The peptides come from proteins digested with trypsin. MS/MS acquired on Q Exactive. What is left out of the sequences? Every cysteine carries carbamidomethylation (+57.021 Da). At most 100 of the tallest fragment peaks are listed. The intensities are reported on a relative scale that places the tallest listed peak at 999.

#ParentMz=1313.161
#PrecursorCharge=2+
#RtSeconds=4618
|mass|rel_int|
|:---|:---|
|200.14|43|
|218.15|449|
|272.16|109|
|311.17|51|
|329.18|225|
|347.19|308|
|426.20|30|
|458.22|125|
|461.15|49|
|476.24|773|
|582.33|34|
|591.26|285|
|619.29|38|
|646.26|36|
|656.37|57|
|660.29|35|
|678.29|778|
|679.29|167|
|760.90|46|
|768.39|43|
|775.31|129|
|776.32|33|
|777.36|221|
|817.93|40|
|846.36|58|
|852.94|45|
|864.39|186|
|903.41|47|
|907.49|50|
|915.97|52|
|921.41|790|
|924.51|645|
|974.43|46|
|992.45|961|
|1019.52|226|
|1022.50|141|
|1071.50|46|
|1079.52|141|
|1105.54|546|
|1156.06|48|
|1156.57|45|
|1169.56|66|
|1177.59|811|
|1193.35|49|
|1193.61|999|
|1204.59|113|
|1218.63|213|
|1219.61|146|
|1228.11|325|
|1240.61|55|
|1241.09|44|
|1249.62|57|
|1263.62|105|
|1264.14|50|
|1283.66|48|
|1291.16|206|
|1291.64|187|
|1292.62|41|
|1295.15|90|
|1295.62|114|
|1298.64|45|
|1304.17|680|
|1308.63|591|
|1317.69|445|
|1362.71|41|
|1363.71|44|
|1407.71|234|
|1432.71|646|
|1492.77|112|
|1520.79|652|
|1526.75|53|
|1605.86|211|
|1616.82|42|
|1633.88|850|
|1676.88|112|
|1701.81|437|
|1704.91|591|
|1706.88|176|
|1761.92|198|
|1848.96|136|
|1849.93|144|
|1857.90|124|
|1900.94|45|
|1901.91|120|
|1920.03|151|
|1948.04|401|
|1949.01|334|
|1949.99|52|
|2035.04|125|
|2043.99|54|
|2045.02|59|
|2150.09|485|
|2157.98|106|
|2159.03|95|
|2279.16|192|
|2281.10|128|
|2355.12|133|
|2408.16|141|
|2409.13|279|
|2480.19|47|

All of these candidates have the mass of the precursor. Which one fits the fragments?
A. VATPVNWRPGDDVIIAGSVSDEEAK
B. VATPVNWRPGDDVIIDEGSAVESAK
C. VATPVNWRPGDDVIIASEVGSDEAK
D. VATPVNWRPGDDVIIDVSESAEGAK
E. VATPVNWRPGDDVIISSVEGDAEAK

Option A.

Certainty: 99%
Explained peaks: 1193.61 = b11; 992.45 = y10; 1633.88 = b15; 1177.59 = y22++; 921.41 = y9; 678.29 = y6; 476.24 = y4; 1304.17 = prec-H2O++; 1520.79 = b14; 1432.71 = y14; 924.51 = b8; 1308.63 = b12; 1704.91 = b16; 1105.54 = y11; 2150.09 = b21; 218.15 = y2; 1317.69 = y13; 1701.81 = y17; 1948.04 = b19; 1228.11 = y23++; 347.19 = y3; 591.26 = y5; 1407.71 = b13; 329.18 = y3-H2O; 777.36 = y7; 1218.63 = y12; 1761.92 = b17; 2279.16 = b22; 864.39 = y8; 1920.03 = a19; 1219.61 = y23-NH3++; 1079.52 = y20++; 1022.50 = y19++; 2408.16 = b23; 1848.96 = b18; 458.22 = y4-H2O; 2035.04 = b20; 1857.90 = y18; 1204.59 = b23++; 272.16 = b3; 1263.62 = y24++; 2043.99 = y19; 915.97 = b18-H2O++; 311.17 = PVN internal; 907.49 = b8-NH3; 461.15 = SDEE internal; 903.41 = y9-H2O; 974.43 = y10-H2O; 760.90 = b14++; 768.39 = b7; 200.14 = y2-H2O; 1616.82 = b15-NH3; 660.29 = y6-H2O; 582.33 = b6